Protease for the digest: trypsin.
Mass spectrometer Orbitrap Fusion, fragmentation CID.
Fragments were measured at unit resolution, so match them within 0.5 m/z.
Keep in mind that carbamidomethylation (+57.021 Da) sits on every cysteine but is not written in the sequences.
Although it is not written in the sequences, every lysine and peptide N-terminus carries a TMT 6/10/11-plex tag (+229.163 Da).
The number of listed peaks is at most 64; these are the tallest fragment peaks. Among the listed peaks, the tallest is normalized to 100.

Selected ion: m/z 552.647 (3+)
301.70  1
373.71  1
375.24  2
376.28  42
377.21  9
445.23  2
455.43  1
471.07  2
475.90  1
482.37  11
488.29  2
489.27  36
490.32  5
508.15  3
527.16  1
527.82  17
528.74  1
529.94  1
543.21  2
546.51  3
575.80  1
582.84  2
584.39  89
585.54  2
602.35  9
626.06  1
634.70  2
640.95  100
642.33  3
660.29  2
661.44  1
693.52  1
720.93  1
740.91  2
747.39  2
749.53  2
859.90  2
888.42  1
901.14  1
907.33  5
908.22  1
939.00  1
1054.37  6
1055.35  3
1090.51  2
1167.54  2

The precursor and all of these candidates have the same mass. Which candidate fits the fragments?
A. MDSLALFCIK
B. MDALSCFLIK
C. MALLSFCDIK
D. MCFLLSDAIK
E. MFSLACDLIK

The peptide is MDALSCFLIK (B). b and y ion matches: 7 for A, 13 for B, 3 for C, 3 for D and 8 for E.

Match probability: 99%
Annotation:
  640.95 b9^2
  584.39 b8^2 or y3-H2O
  376.28 y1
  489.27 y2
  527.82 b7^2
  602.35 y3
  377.21 y1 M+1
  1054.37 b7
  490.32 y2 M+1
  907.33 b6
  642.33 b4-H2O
  1055.35 b7 M+1
  445.23 b6-H2O^2
  660.29 b4
  749.53 y4
  747.39 b5
  1167.54 b8
  908.22 b6 M+1
  661.44 b4 M+1